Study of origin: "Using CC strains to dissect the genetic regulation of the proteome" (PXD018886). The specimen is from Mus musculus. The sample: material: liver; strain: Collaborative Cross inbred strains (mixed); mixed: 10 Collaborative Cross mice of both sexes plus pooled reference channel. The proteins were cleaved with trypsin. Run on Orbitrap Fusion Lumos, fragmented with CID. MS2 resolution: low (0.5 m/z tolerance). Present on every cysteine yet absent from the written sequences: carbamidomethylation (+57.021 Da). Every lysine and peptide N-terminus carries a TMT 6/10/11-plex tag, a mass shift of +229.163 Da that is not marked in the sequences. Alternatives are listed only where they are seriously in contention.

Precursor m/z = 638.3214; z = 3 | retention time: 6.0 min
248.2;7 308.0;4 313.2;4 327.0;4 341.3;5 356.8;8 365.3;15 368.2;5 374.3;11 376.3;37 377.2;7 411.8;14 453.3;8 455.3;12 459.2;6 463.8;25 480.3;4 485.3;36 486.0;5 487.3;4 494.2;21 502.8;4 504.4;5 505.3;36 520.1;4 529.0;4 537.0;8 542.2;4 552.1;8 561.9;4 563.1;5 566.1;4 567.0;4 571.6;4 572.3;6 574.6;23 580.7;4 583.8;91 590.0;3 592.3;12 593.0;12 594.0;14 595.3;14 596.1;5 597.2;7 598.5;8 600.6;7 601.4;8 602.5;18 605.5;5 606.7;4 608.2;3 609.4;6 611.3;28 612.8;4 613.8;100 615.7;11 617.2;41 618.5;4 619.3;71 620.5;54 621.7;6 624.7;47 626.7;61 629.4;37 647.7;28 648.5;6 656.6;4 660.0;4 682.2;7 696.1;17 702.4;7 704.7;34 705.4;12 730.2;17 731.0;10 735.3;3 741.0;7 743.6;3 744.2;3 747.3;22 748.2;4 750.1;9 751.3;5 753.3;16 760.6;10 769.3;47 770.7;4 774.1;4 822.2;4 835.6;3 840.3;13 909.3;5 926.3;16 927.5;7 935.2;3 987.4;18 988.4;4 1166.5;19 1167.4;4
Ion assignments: 374.3 y4 2+, 376.3 y1, 411.8 b6-H2O 2+, 480.3 b2, 487.3 y2-H2O, 505.3 y2, 583.8 b8 2+, 595.3 b3, 596.1 b3 M+1, 619.3 y3, 647.7 b9 2+, 660.0 y9 2+, 704.7 b10 2+, 735.3 b5-H2O, 747.3 y4, 748.2 y4 M+1, 753.3 b5, 769.3 b11 2+, 840.3 b6, 1166.5 b8, 1167.4 b8 M+1
Proposed peptide: HIDSASM(diox)YQNEK 90%
Modifications: dioxidation on M7
Monoisotopic mass: 1911.9402 Da
Bond coverage: 8 of 11
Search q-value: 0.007
Protein: Estradiol 17 beta-dehydrogenase 5 (Akr1c6, P70694)
Protein positions: 48-59
Protein's organism: Mus musculus
Residues whose order the peaks leave open: H1-I2, S4-A5, M7-Y8